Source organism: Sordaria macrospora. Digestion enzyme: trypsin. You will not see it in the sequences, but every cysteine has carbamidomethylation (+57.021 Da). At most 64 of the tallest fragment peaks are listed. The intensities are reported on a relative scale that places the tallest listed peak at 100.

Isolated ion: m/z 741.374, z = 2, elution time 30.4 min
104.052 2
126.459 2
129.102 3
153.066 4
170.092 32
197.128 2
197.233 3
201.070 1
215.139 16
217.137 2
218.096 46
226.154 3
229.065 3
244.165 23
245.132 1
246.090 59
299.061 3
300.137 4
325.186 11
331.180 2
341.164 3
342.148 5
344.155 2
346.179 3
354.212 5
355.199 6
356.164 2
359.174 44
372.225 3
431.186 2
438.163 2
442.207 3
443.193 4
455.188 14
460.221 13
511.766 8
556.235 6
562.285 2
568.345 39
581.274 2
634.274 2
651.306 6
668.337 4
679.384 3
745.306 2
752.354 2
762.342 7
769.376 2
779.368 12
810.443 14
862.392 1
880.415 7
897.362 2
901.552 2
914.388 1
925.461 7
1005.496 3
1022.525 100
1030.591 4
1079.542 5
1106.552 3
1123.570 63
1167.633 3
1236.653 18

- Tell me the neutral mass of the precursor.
  The value is 1480.733 Da, the product of (m/z − 1.00728) and 2.

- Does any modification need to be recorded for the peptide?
  The answer is no.

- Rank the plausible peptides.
  1. NMITPDNQPVQPK (prob. 99%)

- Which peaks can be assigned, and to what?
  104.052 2 M immonium
126.459 2 unknown
129.102 3 y(1)-18
153.066 4 unknown
170.092 32 unknown
197.128 2 int(PV)
197.233 3 unknown
201.070 1 unknown
215.139 16 int(IT)
217.137 2 int(MI-28)
218.096 46 a(2)
226.154 3 y(2)-18
229.065 3 b(2)-17
244.165 23 y(2)
245.132 1 int(MI)
246.090 59 b(2)
299.061 3 unknown
300.137 4 unknown
325.186 11 int(QPV)
331.180 2 a(3)
341.164 3 b(3)-18
342.148 5 b(3)-17
344.155 2 unknown
346.179 3 int(MIT)
354.212 5 y(3)-18
355.199 6 y(3)-17
356.164 2 unknown
359.174 44 b(3)
372.225 3 y(3)
431.186 2 unknown
438.163 2 unknown
442.207 3 b(4)-18
443.193 4 b(4)-17
455.188 14 int(PDNQ)
460.221 13 b(4)
511.766 8 y(9)^2
556.235 6 unknown
562.285 2 y(10)^2
568.345 39 y(5)
581.274 2 unknown
634.274 2 unknown
651.306 6 int(PDNQPV)
668.337 4 unknown
679.384 3 unknown
745.306 2 unknown
752.354 2 unknown
762.342 7 unknown
769.376 2 unknown
779.368 12 unknown
810.443 14 y(7)
862.392 1 unknown
880.415 7 unknown
897.362 2 unknown
901.552 2 unknown
914.388 1 unknown
925.461 7 y(8)
1005.496 3 y(9)-17
1022.525 100 y(9)
1030.591 4 unknown
1079.542 5 unknown
1106.552 3 y(10)-17
1123.570 63 y(10)
1167.633 3 unknown
1236.653 18 y(11)

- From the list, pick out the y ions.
  y2, y3, y5, y7, y8, y9, y10 and y11.

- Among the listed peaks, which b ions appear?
  b2, b3 and b4.

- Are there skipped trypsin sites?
  Missed sites: 0.